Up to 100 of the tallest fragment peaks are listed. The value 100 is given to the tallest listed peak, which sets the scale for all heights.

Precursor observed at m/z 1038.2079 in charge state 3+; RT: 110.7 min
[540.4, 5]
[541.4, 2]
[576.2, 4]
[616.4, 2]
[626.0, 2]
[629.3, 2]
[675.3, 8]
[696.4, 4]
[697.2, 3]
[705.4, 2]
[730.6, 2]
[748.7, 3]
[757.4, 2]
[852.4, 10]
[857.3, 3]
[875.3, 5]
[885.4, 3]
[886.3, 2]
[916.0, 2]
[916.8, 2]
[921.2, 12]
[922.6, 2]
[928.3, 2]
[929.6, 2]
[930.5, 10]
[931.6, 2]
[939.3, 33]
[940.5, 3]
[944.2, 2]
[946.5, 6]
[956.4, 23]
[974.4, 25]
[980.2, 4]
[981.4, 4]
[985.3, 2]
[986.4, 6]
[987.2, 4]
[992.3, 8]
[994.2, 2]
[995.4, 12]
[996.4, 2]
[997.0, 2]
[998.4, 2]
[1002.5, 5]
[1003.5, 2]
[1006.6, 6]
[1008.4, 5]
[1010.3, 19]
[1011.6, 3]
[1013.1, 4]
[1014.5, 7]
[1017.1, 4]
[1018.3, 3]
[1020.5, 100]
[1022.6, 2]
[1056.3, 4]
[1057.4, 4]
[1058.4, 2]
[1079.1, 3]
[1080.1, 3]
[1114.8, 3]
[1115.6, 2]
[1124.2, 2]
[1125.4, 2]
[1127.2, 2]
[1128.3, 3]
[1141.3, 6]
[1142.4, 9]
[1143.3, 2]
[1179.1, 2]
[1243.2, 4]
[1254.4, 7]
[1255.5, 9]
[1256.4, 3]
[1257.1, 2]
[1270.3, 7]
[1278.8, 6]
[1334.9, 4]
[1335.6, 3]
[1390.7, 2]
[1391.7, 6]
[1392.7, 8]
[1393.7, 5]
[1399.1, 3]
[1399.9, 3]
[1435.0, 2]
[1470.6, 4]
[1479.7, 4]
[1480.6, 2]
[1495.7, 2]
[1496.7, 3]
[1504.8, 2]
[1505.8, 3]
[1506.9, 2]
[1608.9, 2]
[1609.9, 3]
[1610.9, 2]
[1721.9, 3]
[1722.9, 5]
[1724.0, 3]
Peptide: (+229.16)-SSGDTSSEVSTVELLHLQQQQALQAAR
Assignment confidence: confident, 99%
Close rivals: none
Modifications: a TMT 6/10/11-plex tag on the N-terminus | Chemical formula: C127[13C]4H219N38[15N]O48 | Calculated mass: 3111.5999 Da | Mass error: +0.6 ppm | Explained intensity: 18% | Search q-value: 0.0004 | Residues the ladder does not order: S1-D4, T5-E8, V9-S10, T11-E13, Q21-R27
Labelled peaks:
y7 757.4
y8 885.4
y10 1141.3
y11 1254.4
y12 1391.7
y17 2+ 974.4
b4 576.2
b8 980.2
b13 1495.7
b17 2+ 986.4
y9-H2O 995.4
b15-H2O 2+ 852.4
b16-H2O 2+ or b16-NH3 2+ 921.2
y9-H2O M+1 996.4

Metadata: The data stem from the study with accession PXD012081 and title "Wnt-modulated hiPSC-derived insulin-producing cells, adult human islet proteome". Origin (species): Homo sapiens. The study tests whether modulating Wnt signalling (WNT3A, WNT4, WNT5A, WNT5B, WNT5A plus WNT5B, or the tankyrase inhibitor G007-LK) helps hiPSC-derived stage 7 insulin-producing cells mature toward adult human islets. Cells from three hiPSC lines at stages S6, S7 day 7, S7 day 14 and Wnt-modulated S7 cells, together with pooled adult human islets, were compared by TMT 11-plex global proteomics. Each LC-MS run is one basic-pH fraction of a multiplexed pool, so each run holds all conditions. The sample: run type: fraction series; material: hiPSC-derived pancreatic endocrine cells and adult pancreatic islets (mixed in TMT pool); extract: basic pH reversed-phase peptide fraction. For digestion, trypsin was used. Fragmentation by CID; spectra measured on Orbitrap Fusion. MS2 resolution: low (0.5 m/z tolerance).